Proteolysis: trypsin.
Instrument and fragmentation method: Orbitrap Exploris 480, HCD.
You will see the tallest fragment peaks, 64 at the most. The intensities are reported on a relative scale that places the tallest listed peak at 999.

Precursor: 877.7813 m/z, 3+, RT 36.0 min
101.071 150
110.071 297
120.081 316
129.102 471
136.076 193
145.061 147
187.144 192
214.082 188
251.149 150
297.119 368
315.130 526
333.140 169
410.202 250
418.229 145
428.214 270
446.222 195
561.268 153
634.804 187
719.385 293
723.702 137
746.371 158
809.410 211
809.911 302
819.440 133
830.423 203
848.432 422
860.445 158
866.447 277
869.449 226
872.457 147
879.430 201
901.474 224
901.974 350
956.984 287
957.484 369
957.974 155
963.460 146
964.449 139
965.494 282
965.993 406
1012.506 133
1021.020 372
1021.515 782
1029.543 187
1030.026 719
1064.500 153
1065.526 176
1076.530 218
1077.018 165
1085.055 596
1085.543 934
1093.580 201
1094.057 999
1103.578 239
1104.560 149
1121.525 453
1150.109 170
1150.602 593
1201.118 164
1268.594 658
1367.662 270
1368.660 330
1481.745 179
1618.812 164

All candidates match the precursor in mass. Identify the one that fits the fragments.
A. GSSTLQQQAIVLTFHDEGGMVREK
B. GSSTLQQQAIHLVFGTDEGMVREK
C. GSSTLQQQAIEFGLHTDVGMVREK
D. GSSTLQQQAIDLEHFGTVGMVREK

GSSTLQQQAIHLVFGTDEGMVREK, option B. Matches (b and y ions) = 10 for A, 18 for B, 10 for C and 10 for D.

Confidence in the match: 99%
Marked peaks: {"719.385": "y6", "848.432": "y7", "963.460": "y8", "1064.500": "y9", "1121.525": "y10", "561.268": "y10 2+", "1268.594": "y11", "634.804": "y11 2+", "1367.662": "y12", "809.410": "y14 2+", "901.474": "y16 2+", "965.494": "y17 2+", "1029.543": "y18 2+", "1150.109": "y20 2+", "145.061": "b2", "333.140": "b4", "446.222": "b5", "956.984": "b18 2+", "129.102": "y1-H2O", "830.423": "y7-H2O", "1021.020": "y18-NH3 2+", "1085.055": "y19-NH3 2+", "214.082": "b3-H2O", "315.130": "b4-H2O", "428.214": "b5-H2O", "418.229": "a5", "101.071": "Imm-Q", "110.071": "Imm-H", "120.081": "Imm-F", "809.911": "y14 2+ M+1", "901.974": "y16 2+ M+1", "957.484": "b18 2+ M+1", "965.993": "y17 2+ M+1", "1021.515": "y18-NH3 2+ M+1", "1368.660": "y12 M+1"}